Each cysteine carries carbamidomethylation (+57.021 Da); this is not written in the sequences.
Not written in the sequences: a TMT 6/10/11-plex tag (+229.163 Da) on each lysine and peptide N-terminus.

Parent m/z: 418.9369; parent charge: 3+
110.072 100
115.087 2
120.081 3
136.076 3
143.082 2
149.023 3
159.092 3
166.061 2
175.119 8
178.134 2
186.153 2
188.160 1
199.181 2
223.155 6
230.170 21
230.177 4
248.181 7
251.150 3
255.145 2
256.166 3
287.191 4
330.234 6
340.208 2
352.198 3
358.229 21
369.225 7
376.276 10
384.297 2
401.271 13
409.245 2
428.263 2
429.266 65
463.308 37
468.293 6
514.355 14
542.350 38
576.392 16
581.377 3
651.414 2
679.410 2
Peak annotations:
immonium H	110.07
b3	429.27
b4	542.35
y2	463.31
cleaved tag	230.17
b2	358.23
y3	576.39
a4	514.36
a3	401.27
y1	376.28
y2-H2O²⁺	223.16
a2	330.23
b1	287.19
internal-IH	251.15
internal-AAI	256.17
internal-AA-CO	115.09
internal-AA	143.08
b5	679.41
a5	651.41
b5²⁺	340.21
Peptide call: GAAIHISK
Assignment confidence: 99%
Modifications: only the fixed ones
Calculated mass: 1253.7862 Da
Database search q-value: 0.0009
Organism: Homo sapiens
Measured neutral mass: 1253.789 Da
Stretches of unproven order: none

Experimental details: Biological source: Homo sapiens. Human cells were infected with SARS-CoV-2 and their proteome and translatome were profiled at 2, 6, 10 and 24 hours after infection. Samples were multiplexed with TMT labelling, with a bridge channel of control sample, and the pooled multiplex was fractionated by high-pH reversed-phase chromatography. Recorded for this sample: run type: fraction series; material: cells; fraction: 8. The proteins were cleaved with trypsin. The instrument in this experiment was Q Exactive HF; ions were fragmented by HCD.